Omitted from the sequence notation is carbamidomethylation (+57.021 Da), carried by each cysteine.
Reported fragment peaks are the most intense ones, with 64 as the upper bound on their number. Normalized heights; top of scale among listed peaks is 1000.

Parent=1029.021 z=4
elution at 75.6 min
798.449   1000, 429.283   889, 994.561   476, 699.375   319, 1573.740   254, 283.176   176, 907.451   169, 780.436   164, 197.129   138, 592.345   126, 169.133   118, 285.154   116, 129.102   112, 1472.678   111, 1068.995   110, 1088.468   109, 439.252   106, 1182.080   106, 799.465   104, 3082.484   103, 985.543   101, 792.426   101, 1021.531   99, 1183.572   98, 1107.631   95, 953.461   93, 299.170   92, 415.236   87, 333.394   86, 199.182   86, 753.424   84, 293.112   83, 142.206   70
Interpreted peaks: {"y4": 429.28, "y5": 592.35, "y7": 792.43, "y8": 907.45, "y12": 1472.68, "y13": 1573.74, "y18(2+)": 1069.00, "y20(2+)": 1182.08, "b2": 285.15, "b6": 699.38, "b7": 798.45, "b9": 994.56, "y1-18": 129.10, "b7-18": 780.44, "b8-18(2+)": 439.25, "internal-VP-28": 169.13, "internal-VP": 197.13, "internal-PGK": 283.18, "internal-YE": 293.11, "internal-GQL": 299.17, "internal-PFGL": 415.24}
Potential peptides:
* (+42.01)-KNPFGLVPVLENSQGQLIYESAITCEYLDEAYPGKK	0.35
Neutral mass: 4112.055 Da

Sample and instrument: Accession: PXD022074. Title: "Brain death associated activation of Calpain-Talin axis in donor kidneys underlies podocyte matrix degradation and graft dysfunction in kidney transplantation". The sample was taken from Homo sapiens. Protease: trypsin. The mass spectrometer was Q Exactive HF.